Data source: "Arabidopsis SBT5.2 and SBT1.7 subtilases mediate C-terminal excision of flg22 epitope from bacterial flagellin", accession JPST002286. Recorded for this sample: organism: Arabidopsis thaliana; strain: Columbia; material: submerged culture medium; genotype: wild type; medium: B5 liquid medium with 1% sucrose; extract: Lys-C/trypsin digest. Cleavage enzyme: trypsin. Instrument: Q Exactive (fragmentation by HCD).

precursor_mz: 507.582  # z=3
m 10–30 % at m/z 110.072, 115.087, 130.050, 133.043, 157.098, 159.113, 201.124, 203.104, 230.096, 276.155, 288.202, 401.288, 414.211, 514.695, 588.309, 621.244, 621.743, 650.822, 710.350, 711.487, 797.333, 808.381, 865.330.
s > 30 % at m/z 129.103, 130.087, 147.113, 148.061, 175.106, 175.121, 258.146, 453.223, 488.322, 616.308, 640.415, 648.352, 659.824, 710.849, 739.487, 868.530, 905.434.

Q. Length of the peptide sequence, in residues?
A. Residues: 13.

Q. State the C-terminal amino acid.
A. The residue is arginine (R).

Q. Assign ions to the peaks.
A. {"y1 +R": 175.121, "y2 +I": 288.202, "y3 +I": 401.288, "y4 +S": 488.322, "y5 +C[Carbamidomethyl]": 648.352, "y6 +C[Carbamidomethyl]": 808.381, "y7 +P": 905.434, "y7^2": 453.223, "y11^2": 659.824, "y12^2 +T": 710.350, "b2 +TT": 203.104, "b6": 616.308, "y11-H2O^2": 650.822, "a2": 175.106, "a6": 588.309, "internal SI": 201.124, "internal GRAE": 414.211, "Imm-C(cam)": 133.043, "y12^2 isotope": 710.849}

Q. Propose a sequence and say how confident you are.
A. TTGRAEPC[Carbamidomethyl]C[Carbamidomethyl]SIIR - 0.99

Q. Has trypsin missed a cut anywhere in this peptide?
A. 1: after R4.

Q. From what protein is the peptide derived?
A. Extensin-like protein (At4g22470, Q9SUX2, Arabidopsis thaliana), residues 202 to 214 (not unique: other genes encoding it, 3).